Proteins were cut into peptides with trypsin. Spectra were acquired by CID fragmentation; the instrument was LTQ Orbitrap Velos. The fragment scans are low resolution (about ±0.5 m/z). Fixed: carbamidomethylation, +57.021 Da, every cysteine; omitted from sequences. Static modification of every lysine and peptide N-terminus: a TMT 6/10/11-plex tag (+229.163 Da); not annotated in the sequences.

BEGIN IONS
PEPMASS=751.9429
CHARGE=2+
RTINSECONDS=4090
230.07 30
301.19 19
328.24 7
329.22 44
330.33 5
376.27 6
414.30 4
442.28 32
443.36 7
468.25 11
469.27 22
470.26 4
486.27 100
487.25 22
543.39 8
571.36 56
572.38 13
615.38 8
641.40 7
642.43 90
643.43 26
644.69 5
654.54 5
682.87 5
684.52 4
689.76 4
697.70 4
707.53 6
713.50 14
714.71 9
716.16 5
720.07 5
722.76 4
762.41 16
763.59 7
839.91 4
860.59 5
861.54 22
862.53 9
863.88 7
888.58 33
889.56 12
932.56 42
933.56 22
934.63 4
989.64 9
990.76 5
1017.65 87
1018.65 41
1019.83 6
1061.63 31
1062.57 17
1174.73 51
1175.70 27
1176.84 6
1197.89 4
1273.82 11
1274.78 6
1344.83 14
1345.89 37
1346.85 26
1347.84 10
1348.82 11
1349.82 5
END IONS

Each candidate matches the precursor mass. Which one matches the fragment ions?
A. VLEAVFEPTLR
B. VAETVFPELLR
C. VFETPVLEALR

A fits best. The b and y ions that match come to 13 for A, 2 for B and 3 for C.

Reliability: very strong, 99%
Fragment ions: 486.27 [y4], 642.43 [b4], 1017.65 [b7], 571.36 [b3], 1174.73 [y10], 329.22 [b1], 932.56 [y8], 1018.65 [b7 isotope], 888.58 [b6], 442.28 [b2], 1061.63 [y9], 1175.70 [y10 isotope], 643.43 [b4 isotope], 487.25 [y4 isotope], 861.54 [y7], 469.27 [y4-NH3], 933.56 [y8 isotope], 301.19 [a1], 1062.57 [y9 isotope], 762.41 [y6], 713.50 [a5], 572.38 [b3 isotope], 889.56 [b6 isotope], 468.25 [y4-H2O], 989.64 [a7], 862.53 [y7 isotope], 615.38 [y5], 543.39 [a3], 763.59 [y6 isotope], 443.36 [b2 isotope], 860.59 [a6], 414.30 [a2], 470.26 [y4-NH3 isotope]